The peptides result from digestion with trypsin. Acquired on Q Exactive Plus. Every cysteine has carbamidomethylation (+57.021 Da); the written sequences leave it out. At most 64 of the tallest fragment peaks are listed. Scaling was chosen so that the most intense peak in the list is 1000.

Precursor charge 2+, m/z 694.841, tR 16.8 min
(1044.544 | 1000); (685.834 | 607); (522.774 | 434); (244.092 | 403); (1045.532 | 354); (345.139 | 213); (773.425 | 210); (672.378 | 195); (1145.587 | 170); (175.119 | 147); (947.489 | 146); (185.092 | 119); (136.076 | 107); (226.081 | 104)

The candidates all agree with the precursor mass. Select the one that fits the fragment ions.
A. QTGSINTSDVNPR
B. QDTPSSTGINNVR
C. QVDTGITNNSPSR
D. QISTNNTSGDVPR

Option B: QDTPSSTGINNVR.

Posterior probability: 0.99
Peak annotations:
m/z 175.119: y1
m/z 185.092: int(PS)
m/z 226.081: b2-18
m/z 244.092: b2
m/z 345.139: b3
m/z 522.774: y10^2
m/z 672.378: y6
m/z 685.834: precursor-18^2
m/z 773.425: y7
m/z 947.489: y9
m/z 1044.544: y10
m/z 1145.587: y11